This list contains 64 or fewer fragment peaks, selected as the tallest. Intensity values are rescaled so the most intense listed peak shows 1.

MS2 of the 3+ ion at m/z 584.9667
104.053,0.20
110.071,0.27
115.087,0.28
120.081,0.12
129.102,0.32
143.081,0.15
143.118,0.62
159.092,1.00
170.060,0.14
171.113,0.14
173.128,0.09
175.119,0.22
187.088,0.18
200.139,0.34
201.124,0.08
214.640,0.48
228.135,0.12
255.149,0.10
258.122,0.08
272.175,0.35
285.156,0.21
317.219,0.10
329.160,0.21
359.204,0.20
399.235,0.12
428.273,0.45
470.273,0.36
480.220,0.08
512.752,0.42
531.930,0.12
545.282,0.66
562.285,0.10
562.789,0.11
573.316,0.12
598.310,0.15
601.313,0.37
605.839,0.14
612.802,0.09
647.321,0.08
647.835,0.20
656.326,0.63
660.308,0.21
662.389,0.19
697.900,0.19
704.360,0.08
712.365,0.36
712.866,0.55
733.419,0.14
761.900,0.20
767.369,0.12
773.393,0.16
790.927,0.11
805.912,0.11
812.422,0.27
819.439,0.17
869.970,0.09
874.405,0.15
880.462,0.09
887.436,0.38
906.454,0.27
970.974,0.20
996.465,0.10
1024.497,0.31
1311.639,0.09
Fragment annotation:
y1: 175.119
y3: 359.204
y4: 545.282
y5: 660.308
y6: 773.393
y7: 887.436
y8: 1024.497
y8^2+: 512.752
y9^2+: 562.285
y11: 1311.639
y11^2+: 656.326
y12^2+: 712.866
y13^2+: 805.912
b2: 143.081
b3: 329.160
y11-18^2+: 647.321
y12-17^2+: 704.360
a2: 115.087
internal IS-28: 173.128
internal NI-28: 200.139
internal IS: 201.124
internal NI: 228.135
internal AW: 258.122
internal HNID: 480.220
immonium H: 110.071
immonium W: 159.092
y9^2+ 13C: 562.789
Top candidate: AAWISTVHNIDWPSR
P(correct): 0.98
Could also be: n/a
Mods: none
Elemental formula: C80H117N23O22
Explained intensity: 48%
Cleavages seen: 11 of 14
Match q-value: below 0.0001
Organism: Akkermansia muciniphila
Residues whose order the peaks leave open: S5-T6, P13-S14

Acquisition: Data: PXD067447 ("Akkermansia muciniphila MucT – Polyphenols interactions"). The sample was sourced from Akkermansia muciniphila ATCC BAA-835. Sample details: strain: MucT (ATCC BAA-835); material: cells; medium: basal medium; treatment: vehicle control; time: 21 h. The peptides come from proteins digested with trypsin. The fragmentation method was HCD, and the measurements were made on Orbitrap Exploris 480.